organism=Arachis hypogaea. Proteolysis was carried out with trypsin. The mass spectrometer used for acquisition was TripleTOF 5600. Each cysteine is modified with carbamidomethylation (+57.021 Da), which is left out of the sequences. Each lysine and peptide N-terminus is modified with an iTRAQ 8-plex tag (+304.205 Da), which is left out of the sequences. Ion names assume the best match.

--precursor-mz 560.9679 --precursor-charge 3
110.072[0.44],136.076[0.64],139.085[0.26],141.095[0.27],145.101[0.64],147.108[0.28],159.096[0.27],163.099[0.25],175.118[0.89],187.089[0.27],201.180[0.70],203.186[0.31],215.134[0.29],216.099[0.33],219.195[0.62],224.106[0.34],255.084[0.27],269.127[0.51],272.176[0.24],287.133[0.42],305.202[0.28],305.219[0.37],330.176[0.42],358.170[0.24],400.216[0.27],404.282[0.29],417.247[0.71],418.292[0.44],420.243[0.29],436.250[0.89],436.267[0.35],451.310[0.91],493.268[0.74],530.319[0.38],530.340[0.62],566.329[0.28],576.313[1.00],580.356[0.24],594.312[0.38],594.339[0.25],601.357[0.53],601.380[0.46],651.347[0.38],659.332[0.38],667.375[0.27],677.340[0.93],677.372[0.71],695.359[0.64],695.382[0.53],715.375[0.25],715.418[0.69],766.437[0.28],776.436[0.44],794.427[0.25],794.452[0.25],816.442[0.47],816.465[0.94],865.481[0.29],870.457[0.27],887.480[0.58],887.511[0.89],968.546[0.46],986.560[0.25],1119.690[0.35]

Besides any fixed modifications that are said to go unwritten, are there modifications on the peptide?
No modification to report.

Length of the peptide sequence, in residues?
Residue count: 13.

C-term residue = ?
Arginine (R).

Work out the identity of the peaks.
175.118 y1 | 287.133 y2-NH3 | 358.170 int. ATNA | 400.216 y3-NH3 | 417.247 y3 | 436.250 b1 | 493.268 b2 | 530.340 y4 | 566.329 a3 | 576.313 b3-H2O | 594.312 b3 | 601.357 y5 | 667.375 a4 | 677.372 b4-H2O | 695.359 b4 | 715.418 y6 | 766.437 a5 | 776.436 b5-H2O | 794.427 b5 | 816.465 y7 | 865.481 b6 | 870.457 y8-NH3 | 887.480 y8 | 968.546 y9-H2O | 986.560 y9

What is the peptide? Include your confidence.
MGTTVATNALLER
P(correct): 99%